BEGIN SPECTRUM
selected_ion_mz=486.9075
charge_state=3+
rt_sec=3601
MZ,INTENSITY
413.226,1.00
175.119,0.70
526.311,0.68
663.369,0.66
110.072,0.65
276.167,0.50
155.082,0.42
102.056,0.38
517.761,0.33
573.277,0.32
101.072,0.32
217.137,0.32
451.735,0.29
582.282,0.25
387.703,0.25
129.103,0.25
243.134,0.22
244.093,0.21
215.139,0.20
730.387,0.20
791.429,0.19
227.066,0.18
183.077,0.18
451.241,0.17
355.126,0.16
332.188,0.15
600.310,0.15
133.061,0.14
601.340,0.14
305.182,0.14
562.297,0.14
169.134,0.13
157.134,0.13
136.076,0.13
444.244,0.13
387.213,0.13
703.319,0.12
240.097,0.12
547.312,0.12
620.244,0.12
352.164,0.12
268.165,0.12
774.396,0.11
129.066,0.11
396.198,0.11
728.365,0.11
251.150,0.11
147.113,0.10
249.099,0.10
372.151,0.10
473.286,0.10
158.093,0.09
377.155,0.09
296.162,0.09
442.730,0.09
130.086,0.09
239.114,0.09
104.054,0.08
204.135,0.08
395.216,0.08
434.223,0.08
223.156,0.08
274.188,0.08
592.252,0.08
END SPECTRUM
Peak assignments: 101.072 is imm Q | 102.056 is imm E | 110.072 is imm H | 155.082 is a2 | 158.093 is y1-17 | 175.119 is y1 | 183.077 is b2 | 215.139 is int. LE-28 | 223.156 is int. HI-28 | 239.114 is int. HT | 243.134 is int. LE | 244.093 is int. DQ | 251.150 is int. HI | 268.165 is a3 | 276.167 is y2 | 296.162 is b3 | 332.188 is y5(2+) | 372.151 is int. DQQ | 387.213 is y6-18(2+) | 387.703 is y6-17(2+) | 395.216 is y3-18 | 396.198 is y3-17 | 413.226 is y3 | 451.241 is y7-18(2+) | 451.735 is y7-17(2+) | 517.761 is y8(2+) | 526.311 is y4 | 573.277 is y9-18(2+) | 582.282 is y9(2+) | 663.369 is y5 | 774.396 is y6-17 | 791.429 is y6
Matches: {"[-17.0265]-QALEDQQHIHTR": "99%"}
Modified residues: cyclisation to pyroglutamate on the N-terminus
Chemical formula: C61H95N21O21
Precursor mass error: -0.3 ppm
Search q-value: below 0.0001
Protein: Delta-aminolevulinic acid dehydratase (hemB, A0ABR4RIH1)
Protein's organism: Bordetella bronchiseptica
Residues whose order the peaks leave open: Q1-A2, D5-Q6

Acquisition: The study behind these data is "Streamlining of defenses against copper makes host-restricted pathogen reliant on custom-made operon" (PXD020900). In terms of species, the sample is from Bordetella bronchiseptica. Conditions of this sample: material: cells; medium: Stainer-Scholte medium. The digestion used trypsin. Acquisition was done on Q Exactive.